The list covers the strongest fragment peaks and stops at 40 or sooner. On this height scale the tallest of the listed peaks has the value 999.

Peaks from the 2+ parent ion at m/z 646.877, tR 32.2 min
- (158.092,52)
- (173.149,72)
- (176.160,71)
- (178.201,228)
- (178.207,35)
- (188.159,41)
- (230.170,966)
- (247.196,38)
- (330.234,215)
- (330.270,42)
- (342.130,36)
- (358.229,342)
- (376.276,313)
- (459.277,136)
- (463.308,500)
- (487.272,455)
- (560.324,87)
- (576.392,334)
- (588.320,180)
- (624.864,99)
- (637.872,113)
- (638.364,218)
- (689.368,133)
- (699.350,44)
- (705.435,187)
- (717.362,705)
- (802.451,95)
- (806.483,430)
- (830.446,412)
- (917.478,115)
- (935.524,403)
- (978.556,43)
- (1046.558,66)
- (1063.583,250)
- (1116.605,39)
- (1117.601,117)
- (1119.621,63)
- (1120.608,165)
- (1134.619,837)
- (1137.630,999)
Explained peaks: 230.170 is cleaved tag; 330.234 is a1; 358.229 is b1; 376.276 is y1; 459.277 is a2; 463.308 is y2; 487.272 is b2; 560.324 is a3; 576.392 is y3; 588.320 is b3; 637.872 is parent-H2O(2+); 638.364 is parent-NH3(2+); 689.368 is a4; 699.350 is b4-H2O; 705.435 is y4; 717.362 is b4; 802.451 is a5; 806.483 is y5; 830.446 is b5; 917.478 is b6; 935.524 is y6
Leading candidate: (+229.16)-QETEISK(+229.16), very high, 99%
Molecular formula: C50[13C]8H99N11[15N]2O19
Calculated monoisotopic mass: 1291.7389 Da
Backbone bonds with an ion: 6 of 6
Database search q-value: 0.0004
Precursor neutral mass: 1291.739 Da
Order not fixed by the main ion series: none

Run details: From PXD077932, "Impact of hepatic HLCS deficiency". Sample: Mus musculus. The sample: run type: fraction series; material: liver; genotype: Hlcs floxed; time: 24 h fasted; tmt mix: eGFP-injected control and iCre-injected Hlcs liver knockout; fraction: 20. Protease used: trypsin. Precursors were fragmented using HCD; instrument: Orbitrap Fusion Lumos.